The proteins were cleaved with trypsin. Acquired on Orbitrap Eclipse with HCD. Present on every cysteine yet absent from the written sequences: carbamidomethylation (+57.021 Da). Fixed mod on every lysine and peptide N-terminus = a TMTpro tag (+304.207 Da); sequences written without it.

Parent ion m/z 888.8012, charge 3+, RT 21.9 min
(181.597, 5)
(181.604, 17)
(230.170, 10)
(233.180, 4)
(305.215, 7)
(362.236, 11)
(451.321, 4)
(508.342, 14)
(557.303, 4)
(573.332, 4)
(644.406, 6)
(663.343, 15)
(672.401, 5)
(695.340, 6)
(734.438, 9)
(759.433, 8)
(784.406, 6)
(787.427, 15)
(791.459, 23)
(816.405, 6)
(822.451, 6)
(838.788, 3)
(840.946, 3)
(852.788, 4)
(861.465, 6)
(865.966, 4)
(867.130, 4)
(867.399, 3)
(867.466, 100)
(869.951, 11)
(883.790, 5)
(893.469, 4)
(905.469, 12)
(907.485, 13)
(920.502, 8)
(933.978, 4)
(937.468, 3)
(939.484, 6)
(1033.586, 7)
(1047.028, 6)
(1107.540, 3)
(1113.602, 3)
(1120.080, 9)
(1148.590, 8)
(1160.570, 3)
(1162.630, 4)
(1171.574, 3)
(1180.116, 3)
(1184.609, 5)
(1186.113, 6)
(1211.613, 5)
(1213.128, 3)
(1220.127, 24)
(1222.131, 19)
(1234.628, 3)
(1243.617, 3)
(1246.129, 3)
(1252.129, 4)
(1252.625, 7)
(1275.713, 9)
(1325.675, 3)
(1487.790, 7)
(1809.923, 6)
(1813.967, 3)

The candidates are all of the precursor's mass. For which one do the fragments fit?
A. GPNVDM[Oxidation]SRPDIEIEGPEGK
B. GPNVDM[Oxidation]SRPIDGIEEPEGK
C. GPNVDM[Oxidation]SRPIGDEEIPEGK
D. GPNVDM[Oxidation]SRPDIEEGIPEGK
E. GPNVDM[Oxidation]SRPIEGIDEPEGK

Answer A: GPNVDM[Oxidation]SRPDIEIEGPEGK. Counting the matched b and y ions gives 20 for A, 13 for B, 12 for C, 17 for D and 13 for E.

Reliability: 99%
Peak assignments: cleaved tag (305.215), b(1)+ (362.236), y(1)+ (451.321), y(2)+ (508.342), b(3)+ (573.332), a(4)+ (644.406), b(4)+ (672.401), b(10)++ (695.340), y(4)+ (734.438), a(5)+ (759.433), b(5)+ (787.427), y(5)+ (791.459), b(12)++ (816.405), y(12)++ (822.451), y(13)++ (865.966), precursor-CH4SO+++ (867.466), y(14)-CH4SO++ (907.485), y(6)+ (920.502), b(14)++ (937.468), y(14)++ (939.484), y(7)+ (1033.586), b(18)++ (1107.540), b(8)-CH4SO+ (1113.602), b(8)-NH3+ (1160.570), y(8)+ (1162.630), y(9)+ (1275.713), b(10)-CH4SO+ (1325.675), y(11)+ (1487.790), b(14)-CH4SO+ (1809.923), y(14)-CH4SO+ (1813.967)